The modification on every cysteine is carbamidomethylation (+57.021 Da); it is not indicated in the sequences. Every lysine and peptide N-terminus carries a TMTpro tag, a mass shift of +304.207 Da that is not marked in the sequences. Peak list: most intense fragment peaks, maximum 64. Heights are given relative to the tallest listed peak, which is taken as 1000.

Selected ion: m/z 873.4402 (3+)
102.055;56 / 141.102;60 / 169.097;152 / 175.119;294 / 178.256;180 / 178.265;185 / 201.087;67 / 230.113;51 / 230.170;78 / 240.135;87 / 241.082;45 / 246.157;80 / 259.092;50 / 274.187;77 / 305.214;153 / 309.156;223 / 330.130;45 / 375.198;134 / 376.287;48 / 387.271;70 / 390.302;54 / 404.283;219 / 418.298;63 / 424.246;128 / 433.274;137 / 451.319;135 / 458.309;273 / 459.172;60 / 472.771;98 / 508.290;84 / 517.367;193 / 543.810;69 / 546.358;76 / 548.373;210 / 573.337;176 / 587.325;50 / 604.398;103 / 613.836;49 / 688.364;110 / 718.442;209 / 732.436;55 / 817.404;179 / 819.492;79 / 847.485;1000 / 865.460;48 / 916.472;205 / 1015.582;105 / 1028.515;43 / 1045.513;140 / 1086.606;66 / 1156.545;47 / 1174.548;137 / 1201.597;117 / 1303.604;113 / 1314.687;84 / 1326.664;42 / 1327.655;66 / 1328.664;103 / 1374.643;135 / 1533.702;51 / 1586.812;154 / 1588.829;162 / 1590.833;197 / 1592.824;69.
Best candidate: VLSNEPAASAAEEEVEDDALVR
Confidence in the match: confident
PTMs: only the fixed ones; Calculated monoisotopic mass: 2617.3044 Da; Explained intensity: 60%
Marked peaks: [(175.119, "y1 +R"), (274.187, "y2 +V"), (387.271, "y3 +L"), (458.309, "y4 +A"), (573.337, "y5 +D"), (688.364, "y6 +D"), (817.404, "y7 +E"), (916.472, "y8 +V"), (1045.513, "y9 +E"), (1174.548, "y10 +E"), (1303.604, "y11 +E"), (1374.643, "y12 +A"), (404.283, "b1 +V"), (517.367, "b2 +L"), (604.398, "b3 +S"), (718.442, "b4 +N"), (847.485, "b5 +E"), (1015.582, "b7 +PA"), (1086.606, "b8 +A"), (1156.545, "y10-H2O"), (376.287, "a1"), (819.492, "a5"), (141.102, "internal-PA-CO"), (169.097, "internal-PA"), (201.087, "internal-AE"), (230.113, "internal-AAS"), (240.135, "internal-PAA"), (241.082, "internal-EE-H2O"), (259.092, "internal-EE"), (330.130, "internal-AEE"), (459.172, "internal-AEEE"), (102.055, "E immonium"), (305.214, "tag ion")]

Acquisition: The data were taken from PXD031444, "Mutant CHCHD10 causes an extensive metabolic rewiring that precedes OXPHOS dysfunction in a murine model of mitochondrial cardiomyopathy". Sample from Mus musculus. Sample conditions: material: heart. Peptides were produced with trypsin as the protease. The measurements used Orbitrap Fusion Lumos as the mass spectrometer and HCD for fragmentation.